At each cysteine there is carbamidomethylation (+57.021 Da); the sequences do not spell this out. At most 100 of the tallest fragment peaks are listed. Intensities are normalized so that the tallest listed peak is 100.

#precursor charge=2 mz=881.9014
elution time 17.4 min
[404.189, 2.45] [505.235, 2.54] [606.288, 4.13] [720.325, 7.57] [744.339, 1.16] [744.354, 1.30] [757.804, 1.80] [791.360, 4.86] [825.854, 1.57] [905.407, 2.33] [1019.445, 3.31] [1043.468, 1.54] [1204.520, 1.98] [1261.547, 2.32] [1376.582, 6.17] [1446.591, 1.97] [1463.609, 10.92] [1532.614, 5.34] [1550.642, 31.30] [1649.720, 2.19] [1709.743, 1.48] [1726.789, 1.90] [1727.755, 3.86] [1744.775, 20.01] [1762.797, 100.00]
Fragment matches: 404.189 (y_3); 505.235 (y_4); 606.288 (y_5); 720.325 (y_6); 791.360 (y_7); 905.407 (y_8); 1019.445 (y_9); 1204.520 (y_11); 1261.547 (y_12); 1376.582 (y_13); 1463.609 (y_14); 1550.642 (y_15); 1649.720 (y_16); 744.354 (b_8); 1043.468 (b_11); 1446.591 (y_14-NH3); 1532.614 (y_15-H2O); 1762.797 (precursor)
Top hit: IVSSN[Deamidated]GGQNNANTTNDR - 99%
Modifications: deamidation on N5 | Formula: C67H111N25O31 | Precursor mass error: +0.3 ppm | Share of listed intensity explained: 86% | Cleavages seen: 13 of 16 | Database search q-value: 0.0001 | Neutral mass: 1761.788 Da

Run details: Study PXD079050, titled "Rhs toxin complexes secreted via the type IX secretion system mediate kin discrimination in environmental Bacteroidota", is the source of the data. The sample under study is from Chryseobacterium nematophagum. Conditions of this sample: material: culture supernatant (secreted proteins); genotype: wild type; time: overnight culture; extract: TCA precipitation. The enzyme used for digestion was trypsin. The mass spectrometer was timsTOF HT.